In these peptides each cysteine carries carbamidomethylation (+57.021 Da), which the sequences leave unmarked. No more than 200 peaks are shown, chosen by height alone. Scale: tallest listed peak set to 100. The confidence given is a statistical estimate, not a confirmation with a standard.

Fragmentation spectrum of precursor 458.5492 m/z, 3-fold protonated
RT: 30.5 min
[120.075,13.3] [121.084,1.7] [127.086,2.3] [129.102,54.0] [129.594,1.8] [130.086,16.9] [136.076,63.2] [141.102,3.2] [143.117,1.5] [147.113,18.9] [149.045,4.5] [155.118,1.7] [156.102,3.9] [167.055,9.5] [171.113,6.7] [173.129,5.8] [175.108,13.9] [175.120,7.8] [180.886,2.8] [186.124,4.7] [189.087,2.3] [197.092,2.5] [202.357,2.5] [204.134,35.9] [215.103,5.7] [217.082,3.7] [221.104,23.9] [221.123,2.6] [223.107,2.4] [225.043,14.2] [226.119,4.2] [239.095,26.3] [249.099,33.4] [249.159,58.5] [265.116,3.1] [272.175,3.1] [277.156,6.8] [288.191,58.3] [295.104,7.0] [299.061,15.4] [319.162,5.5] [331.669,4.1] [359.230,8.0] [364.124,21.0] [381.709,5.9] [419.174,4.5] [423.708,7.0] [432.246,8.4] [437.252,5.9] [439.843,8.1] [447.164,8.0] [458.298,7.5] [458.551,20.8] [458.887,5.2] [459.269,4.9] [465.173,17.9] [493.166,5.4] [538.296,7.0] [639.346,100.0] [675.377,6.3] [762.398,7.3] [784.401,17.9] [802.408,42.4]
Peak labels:
ion	m/z
y1-H2O	129.10
y2	204.13
b2	249.10
a2	221.10
b3	364.12
parent+++	458.55
y1	147.11
b4	465.17
y1-NH3	130.09
y4	432.25
b4-H2O	447.16
y7	762.40
y3	319.16
parent+++ isotope	458.89
y2-H2O	186.12
Leading candidate: [Gln->pyro-Glu]-QHDTFSDKLDGK
How sure: firm, 99%
Mods: cyclisation to pyroglutamate on the N-terminus
Chemical formula: C59H88N16O22
Calculated mass: 1372.6259 Da
Backbone bonds with an ion: 8 of 11
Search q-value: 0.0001
Protein: V-type proton ATPase subunit a, putative (PF3D7_0806800, Q8IAQ8)
Position in protein: 269-280
Species: Plasmodium falciparum
Neutral mass: 1372.626 Da
Order not fixed by the main ion series: Q1-H2, S6-K8
Apparently also in the isolation window: IYTTYVR, charge 2, m/z 458.25; its peaks: y1 175.12, b2 277.16, y3 437.25, y4 538.30, y5 639.35, y6 802.41

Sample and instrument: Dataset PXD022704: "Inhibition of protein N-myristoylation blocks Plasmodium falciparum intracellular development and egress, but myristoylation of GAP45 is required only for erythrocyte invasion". Sample from Plasmodium falciparum 3D7. Saponin-lysed parasites; YnMyr-labelled proteins clicked to AzTB biotin, neutravidin-enriched, reduced, alkylated, on-bead trypsin digested, StageTip desalted; nanoLC C18 50 cm, Q Exactive DDA HCD, label-free quantification. Conditions of this sample: strain: 3D7; material: schizont-stage parasites (saponin-lysed infected erythrocytes); treatment: vehicle (DMSO); time: 11 hours labelling, 34 to 45 hours post-invasion; medium: RPMI 1640 with Albumax II; extract: YnMyr-labelled proteins, neutravidin enriched. Enzymatic digestion was performed using trypsin. Mass spectrometer: Q Exactive.